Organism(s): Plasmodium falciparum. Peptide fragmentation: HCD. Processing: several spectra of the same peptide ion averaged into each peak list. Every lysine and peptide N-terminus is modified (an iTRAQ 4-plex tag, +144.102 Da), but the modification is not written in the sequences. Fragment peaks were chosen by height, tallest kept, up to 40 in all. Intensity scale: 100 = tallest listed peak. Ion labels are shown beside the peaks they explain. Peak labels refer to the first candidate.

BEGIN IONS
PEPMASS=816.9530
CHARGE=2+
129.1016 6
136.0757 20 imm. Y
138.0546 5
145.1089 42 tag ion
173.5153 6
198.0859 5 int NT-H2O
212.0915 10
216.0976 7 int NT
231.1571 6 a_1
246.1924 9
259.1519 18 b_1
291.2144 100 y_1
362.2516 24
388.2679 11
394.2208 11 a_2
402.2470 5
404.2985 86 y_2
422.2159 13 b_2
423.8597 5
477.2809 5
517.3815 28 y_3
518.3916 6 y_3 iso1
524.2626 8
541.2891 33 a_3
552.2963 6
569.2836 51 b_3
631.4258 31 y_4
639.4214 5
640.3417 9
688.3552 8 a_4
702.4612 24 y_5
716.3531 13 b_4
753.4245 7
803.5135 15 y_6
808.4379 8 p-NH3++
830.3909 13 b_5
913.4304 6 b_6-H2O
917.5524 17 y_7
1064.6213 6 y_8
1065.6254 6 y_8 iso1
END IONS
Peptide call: NYFFNTANILK - 0.99
Monoisotopic mass: 1631.8915 Da; Share of listed intensity explained: 83%